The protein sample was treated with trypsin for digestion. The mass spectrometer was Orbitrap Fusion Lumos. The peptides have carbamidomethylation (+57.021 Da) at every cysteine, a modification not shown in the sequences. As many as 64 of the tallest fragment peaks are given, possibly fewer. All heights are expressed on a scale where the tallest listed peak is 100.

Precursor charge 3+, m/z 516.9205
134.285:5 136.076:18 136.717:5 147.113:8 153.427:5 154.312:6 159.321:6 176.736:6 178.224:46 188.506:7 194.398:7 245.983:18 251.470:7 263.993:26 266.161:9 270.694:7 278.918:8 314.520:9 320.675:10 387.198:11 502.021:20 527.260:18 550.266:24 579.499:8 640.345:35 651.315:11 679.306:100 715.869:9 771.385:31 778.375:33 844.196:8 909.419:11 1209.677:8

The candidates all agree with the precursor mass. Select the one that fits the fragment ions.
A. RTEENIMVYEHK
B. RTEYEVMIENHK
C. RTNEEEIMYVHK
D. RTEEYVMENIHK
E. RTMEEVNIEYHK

It is B, RTEYEVMIENHK.

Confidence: confident, 99%
Annotated peaks:
| m/z | ion |
|---|---|
| 136.076 | immonium Y |
| 147.113 | y1 |
| 266.161 | y2-H2O |
| 320.675 | y5++ |
| 387.198 | b3 |
| 527.260 | y4 |
| 550.266 | b4 |
| 640.345 | y5 |
| 651.315 | a5 |
| 679.306 | b5 |
| 771.385 | y6 |
| 778.375 | b6 |
| 909.419 | b7 |